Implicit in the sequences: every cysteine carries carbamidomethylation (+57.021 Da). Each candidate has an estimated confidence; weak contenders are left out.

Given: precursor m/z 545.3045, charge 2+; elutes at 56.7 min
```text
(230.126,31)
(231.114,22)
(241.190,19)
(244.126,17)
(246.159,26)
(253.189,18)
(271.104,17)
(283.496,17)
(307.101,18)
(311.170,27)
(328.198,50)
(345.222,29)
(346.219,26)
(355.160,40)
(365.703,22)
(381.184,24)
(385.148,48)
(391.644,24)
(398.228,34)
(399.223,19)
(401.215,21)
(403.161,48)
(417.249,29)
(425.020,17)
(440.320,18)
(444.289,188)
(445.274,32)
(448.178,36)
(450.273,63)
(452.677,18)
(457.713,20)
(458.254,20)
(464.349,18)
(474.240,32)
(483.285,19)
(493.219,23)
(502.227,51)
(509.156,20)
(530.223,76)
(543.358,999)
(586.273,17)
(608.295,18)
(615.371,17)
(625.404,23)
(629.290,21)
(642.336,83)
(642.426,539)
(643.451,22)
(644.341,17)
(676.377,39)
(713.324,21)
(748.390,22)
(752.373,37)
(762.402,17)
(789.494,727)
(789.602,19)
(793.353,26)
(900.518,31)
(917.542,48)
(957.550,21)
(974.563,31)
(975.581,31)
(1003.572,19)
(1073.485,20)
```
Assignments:
mz,ion
246.159,y2
345.222,y3
444.289,y4
543.358,y5
642.426,y6
789.494,y7
917.542,y8
974.563,y9
448.178,b4
328.198,y3-17
625.404,y6-17
900.518,y8-17
957.550,y9-17
530.223,b5-17
629.290,b6-17
445.274,internal-FVVV
Sequences that fit:
1. DGQFVVVVAR [99%]
Mods: none | Calculated mass: 1088.5978 Da | Error: -3.1 ppm | Intensity explained: 69% | Bond coverage: 8 of 9 | Precursor neutral mass: 1088.594 Da

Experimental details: Proteolysis was carried out with trypsin. The data come from timsTOF Pro.